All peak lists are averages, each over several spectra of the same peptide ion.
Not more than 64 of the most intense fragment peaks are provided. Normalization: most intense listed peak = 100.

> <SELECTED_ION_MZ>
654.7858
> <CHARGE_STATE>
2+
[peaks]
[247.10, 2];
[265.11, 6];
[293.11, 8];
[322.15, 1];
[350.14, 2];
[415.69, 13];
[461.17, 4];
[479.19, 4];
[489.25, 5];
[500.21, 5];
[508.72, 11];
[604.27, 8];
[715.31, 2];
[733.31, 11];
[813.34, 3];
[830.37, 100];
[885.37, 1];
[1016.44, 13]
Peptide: EYWPEDQWR
Confidence: 0.99
Modifications: none; Chemical formula: C61H77N15O18; Calculated mass: 1307.5571 Da; Share of listed intensity explained: 98%; Cleavages seen: 5 of 8
Peak identities: 265.11 [a2] | 293.11 [b2] | 322.15 [YW-CO internal] | 350.14 [YW internal] | 415.69 [y6^2+] | 461.17 [b3-H2O] | 479.19 [b3] | 489.25 [y3] | 500.21 [y7-NH3^2+] | 508.72 [y7^2+] | 604.27 [y4] | 715.31 [y5-H2O] | 733.31 [y5] | 813.34 [y6-NH3] | 830.37 [y6] | 1016.44 [y7]

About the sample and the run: In terms of species, the sample is from Zea mays. The fragments were produced by CID.